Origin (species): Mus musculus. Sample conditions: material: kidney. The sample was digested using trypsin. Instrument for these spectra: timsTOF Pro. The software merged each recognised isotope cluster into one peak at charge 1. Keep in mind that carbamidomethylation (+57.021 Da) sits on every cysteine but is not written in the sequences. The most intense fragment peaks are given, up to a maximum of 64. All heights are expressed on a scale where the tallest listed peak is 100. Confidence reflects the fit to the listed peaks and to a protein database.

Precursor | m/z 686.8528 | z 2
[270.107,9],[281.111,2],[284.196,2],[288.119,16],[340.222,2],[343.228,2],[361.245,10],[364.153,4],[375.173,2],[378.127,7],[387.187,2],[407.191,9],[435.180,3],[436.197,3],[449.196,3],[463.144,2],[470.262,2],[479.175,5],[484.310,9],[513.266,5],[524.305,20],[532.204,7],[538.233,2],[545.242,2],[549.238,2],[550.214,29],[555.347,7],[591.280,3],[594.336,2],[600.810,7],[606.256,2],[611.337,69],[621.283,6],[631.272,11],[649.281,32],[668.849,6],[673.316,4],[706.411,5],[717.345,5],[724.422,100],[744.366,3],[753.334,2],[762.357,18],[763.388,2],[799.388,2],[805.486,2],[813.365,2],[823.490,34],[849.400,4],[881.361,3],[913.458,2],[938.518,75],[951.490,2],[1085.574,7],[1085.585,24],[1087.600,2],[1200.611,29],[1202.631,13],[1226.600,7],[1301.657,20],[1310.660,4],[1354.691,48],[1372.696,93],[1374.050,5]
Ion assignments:
* 361.245 = y(2) +K(+86.04)K
* 524.305 = y(3) +Y
* 611.337 = y(4) +S
* 724.422 = y(5) +L
* 823.490 = y(6) +V
* 938.518 = y(7) +D
* 1085.585 = y(8) +F
* 1200.611 = y(9) +D
* 600.810 = y(9)++
* 1301.657 = y(10) +T
* 288.119 = b(3) +ATD
* 550.214 = b(5) +FD
* 649.281 = b(6) +V
* 762.357 = b(7) +L
* 849.400 = b(8) +S
* 1226.600 = b(10) +YK(+86.04)
* 706.411 = y(5)-H2O
* 805.486 = y(6)-H2O
* 270.107 = b(3)-H2O
* 532.204 = b(5)-H2O
* 631.272 = b(6)-H2O
* 621.283 = a(6)
* 1372.696 = prec
* 378.127 = internal-DFD
* 479.175 = internal-TDFD
Assignment: ATDFDVLSYK(+86.04)K (90%)
PTMs: hydroxyisobutyrylation on K10 | Calculated mass: 1371.6922 Da | Share of listed intensity explained: 78% | Bonds covered: 10 of 10 | Protein match: Phosphatidylinositol-3-phosphatase SAC1 (Sacm1l, Q9EP69) | Precursor neutral mass: 1371.691 Da | Residues whose order the peaks leave open: none